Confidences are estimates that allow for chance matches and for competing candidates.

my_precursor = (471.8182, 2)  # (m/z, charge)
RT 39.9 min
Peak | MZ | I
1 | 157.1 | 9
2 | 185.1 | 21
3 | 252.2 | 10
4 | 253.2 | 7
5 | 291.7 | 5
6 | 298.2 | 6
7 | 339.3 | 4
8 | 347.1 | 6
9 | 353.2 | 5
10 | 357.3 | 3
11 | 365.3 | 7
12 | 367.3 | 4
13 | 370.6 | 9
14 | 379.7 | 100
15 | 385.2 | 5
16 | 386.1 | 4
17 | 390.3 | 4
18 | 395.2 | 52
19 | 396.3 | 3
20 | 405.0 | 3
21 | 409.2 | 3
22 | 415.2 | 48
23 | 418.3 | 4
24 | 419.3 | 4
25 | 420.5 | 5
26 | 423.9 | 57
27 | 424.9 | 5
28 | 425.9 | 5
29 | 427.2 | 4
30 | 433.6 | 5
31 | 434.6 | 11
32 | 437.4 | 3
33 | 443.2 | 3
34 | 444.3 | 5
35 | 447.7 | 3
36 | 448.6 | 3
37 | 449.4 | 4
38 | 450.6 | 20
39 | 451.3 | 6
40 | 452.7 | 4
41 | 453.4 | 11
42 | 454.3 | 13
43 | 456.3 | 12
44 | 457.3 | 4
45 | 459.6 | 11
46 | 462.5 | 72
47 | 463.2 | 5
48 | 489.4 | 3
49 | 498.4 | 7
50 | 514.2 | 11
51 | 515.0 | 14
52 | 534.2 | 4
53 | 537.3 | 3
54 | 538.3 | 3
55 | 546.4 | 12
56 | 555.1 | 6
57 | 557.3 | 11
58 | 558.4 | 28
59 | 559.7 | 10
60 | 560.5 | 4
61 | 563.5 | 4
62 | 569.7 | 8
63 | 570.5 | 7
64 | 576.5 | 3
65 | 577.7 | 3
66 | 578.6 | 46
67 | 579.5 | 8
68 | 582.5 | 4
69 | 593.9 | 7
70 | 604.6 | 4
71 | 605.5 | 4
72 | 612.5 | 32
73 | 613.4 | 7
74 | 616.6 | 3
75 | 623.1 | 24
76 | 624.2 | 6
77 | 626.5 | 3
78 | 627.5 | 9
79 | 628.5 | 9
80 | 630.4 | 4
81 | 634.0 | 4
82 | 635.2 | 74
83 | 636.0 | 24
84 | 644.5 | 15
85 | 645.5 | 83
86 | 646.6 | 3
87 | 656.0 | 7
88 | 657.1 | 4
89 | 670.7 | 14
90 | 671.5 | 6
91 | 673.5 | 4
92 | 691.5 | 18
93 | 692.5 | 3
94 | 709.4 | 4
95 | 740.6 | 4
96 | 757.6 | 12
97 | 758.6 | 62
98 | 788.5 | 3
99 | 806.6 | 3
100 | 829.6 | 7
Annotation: 252.2: y2 +PK(+8.01); 365.3: y3 +L; 558.4: y5 +GK(+8.01); 645.5: y6 +S; 758.6: y7 +I; 379.7: y7^2; 829.6: y8 +A; 415.2: y8^2; 185.1: b2 +LA; 298.2: b3 +I; 385.2: b4 +S; 691.5: b7 +GK(+8.01)L; 788.5: b8 +P; 627.5: y6-18; 367.3: b4-18; 673.5: b7-18; 157.1: a2; 462.5: precursor-18^2; 646.6: y6 isotope; 692.5: b7 isotope
Putative IDs:
  LAISGK(+8.01)LPK(+8.01) - 99%
Chemical formula: C31[13C]12H79N7[15N]4O11; Calculated mass: 941.6245 Da; Error: -2.8 ppm; Explained intensity: 40%; Bond coverage: 7 of 8; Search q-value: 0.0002; From protein: Transketolase (tkt, P66962); Protein's organism: Staphylococcus aureus

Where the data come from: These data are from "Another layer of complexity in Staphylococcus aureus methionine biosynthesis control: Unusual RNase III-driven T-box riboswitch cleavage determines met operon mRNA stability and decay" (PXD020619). Species: Staphylococcus aureus subsp. aureus str. Newman. The protease used was trypsin. Fragmentation mode: CID. Expect fragment mass errors of up to 0.5 m/z.